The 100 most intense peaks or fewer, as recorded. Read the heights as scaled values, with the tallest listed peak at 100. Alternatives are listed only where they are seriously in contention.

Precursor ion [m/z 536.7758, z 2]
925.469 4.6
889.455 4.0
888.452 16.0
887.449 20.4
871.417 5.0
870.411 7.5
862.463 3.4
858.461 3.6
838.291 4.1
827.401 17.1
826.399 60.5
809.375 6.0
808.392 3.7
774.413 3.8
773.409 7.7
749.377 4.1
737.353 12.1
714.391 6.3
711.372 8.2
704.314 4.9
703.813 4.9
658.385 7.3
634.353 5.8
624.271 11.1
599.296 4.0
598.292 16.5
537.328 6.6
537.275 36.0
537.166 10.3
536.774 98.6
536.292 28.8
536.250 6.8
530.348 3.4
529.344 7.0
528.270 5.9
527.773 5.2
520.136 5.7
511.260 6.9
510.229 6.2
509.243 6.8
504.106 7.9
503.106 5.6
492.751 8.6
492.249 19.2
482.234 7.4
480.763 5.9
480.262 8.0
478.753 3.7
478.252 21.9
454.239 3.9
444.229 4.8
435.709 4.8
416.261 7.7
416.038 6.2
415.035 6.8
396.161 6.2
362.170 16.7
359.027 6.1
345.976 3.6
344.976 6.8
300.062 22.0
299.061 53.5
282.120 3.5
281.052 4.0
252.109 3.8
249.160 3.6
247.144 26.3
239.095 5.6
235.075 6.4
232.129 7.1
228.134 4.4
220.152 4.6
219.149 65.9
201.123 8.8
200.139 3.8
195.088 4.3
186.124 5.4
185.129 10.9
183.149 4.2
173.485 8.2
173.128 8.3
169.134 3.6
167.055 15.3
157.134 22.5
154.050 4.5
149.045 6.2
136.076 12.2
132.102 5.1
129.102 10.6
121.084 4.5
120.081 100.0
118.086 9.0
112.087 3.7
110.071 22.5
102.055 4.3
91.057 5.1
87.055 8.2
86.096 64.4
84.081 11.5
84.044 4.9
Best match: FVDLSGHNLA, 99%
PTMs: none | Formula: C48H73N13O15 | Calculated mass: 1071.5349 Da | Mass error: +2.0 ppm | Matched intensity: 55% | Bonds covered: 8 of 9 | Measured neutral mass: 1071.537 Da
Peak labels: 120.081 is imm. F; 536.774 is precursor++; 219.149 is a2+; 86.096 is imm. L/I; 826.399 is y8+; 537.275 is precursor++ isotope; 247.144 is b2+; 110.071 is imm. H; 492.249 is b9++; 827.401 is y8+ isotope; 362.170 is b3+; 598.292 is y6+; 201.123 is internal LS; 492.751 is b9++ isotope; 173.128 is internal LS-CO; 711.372 is y7+; 87.055 is imm. N; 870.411 is b8+; 511.260 is y5+; 396.161 is internal SGHN; 809.375 is y8-NH3+; 528.270 is precursor-H2O++ isotope; 527.773 is precursor-H2O++; 871.417 is b8+ isotope; 435.709 is b8++; 220.152 is a2+ isotope; 925.469 is y9+; 121.084 is imm. F isotope; 228.134 is internal NL; 195.088 is internal GH; 599.296 is y6+ isotope; 454.239 is y4+; 200.139 is internal NL-CO; 252.109 is internal HN; 808.392 is y8-H2O+; 282.120 is internal SGH
Further peaks fit a co-eluting peptide: ALNDEIRQL, 2+, precursor 536.29. Ions: 132.102 is y1+; 185.129 is b2+; 416.261 is y3+; 529.344 is y4+; 658.385 is y5+; 773.409 is y6+; 887.449 is y7+

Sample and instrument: The sample analysed here came from Homo sapiens. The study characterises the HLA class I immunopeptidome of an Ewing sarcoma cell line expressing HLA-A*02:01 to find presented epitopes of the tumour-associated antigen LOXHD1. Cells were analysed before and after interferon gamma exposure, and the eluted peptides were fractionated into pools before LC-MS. Recorded for this sample: run type: fraction series; strain: SK-N-MC expressing HLA-A*02:01; material: cells; health: Ewing sarcoma; treatment: interferon gamma; dose: 100 IU/mL; time: 24 h; extract: HLA class I peptides (bb7.2 immunoprecipitation); fraction: 8. Note that the peptides were measured with no protease digestion. These are HCD spectra acquired on Orbitrap Fusion.